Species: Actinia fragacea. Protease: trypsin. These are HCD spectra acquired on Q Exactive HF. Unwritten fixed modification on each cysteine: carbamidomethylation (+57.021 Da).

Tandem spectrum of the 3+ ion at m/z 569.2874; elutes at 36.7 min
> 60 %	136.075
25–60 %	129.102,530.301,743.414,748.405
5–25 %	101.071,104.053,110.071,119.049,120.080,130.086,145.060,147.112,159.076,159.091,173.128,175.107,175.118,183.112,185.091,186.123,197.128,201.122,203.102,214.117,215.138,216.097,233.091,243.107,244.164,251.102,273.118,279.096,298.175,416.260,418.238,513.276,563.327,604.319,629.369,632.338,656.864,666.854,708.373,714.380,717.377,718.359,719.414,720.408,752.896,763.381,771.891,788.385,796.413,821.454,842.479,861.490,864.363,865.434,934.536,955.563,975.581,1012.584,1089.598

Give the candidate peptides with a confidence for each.
1. YDDGDKGLVNVNQLR, very strong

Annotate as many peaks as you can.
mz,ion
136.075,immonium Y
530.301,y4+
743.414,y6+
1012.584,y9+
629.369,y5+
175.118,y1+
842.479,y7+
101.071,immonium Q
251.102,a2+
771.891,y14++
279.096,b2+
714.380,y13++
864.363,b8+
416.260,y3+
955.563,y8+
656.864,y12++
763.381,y14-NH3++
513.276,y4-NH3+

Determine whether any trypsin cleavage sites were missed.
1, C-terminal to K6.

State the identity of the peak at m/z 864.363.
Identity of m/z 864.363: b8+ - the first 8 residues (YDDGDKGL), charge 1+.

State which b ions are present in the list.
b2 and b8.

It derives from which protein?
Uncharacterized protein LOC116303199 (LOC116303199, A0A6P8IQL5, Actinia tenebrosa), residues 506 to 520.